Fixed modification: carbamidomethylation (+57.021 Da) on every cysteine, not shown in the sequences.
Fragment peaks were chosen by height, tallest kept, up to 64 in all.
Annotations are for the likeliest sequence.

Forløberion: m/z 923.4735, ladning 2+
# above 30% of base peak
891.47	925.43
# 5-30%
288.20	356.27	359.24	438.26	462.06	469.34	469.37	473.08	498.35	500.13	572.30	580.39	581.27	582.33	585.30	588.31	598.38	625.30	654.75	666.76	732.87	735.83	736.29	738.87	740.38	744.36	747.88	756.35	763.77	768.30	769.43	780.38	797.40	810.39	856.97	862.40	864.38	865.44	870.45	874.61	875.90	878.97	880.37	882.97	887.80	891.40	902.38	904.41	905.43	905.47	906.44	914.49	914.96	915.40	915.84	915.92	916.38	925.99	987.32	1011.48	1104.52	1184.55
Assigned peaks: [(288.20, "y2 +IR"), (359.24, "y3 +A"), (1104.52, "y11"), (581.27, "y12++ +G"), (598.38, "b6"), (914.49, "b10"), (744.36, "b16++"), (1184.55, "y13-CH4SO"), (580.39, "b6-H2O"), (891.47, "precursor-CH4SO++"), (914.96, "precursor-NH3++")]
Match: KVGVLTSGGDSPGM(ox)NAAIR
Posterior probability: 90%
Modifications: oxidation on M14
Chemical formula: C76H132N24O27S
Bond coverage: 6 of 18
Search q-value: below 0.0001
Protein match: ATP-dependent 6-phosphofructokinase (pfkA, A0A1G5HEW4)
Position in protein: 7-25
Order taken from the database: K1-T6, G9-D10, S11-A16, I18-R19

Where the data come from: This one is from Flavobacterium sp. F52. Sample details: material: whole cells; medium: minimal A medium with glucose. Enzymatic digestion was performed using trypsin. Instrument for these spectra: Orbitrap Fusion.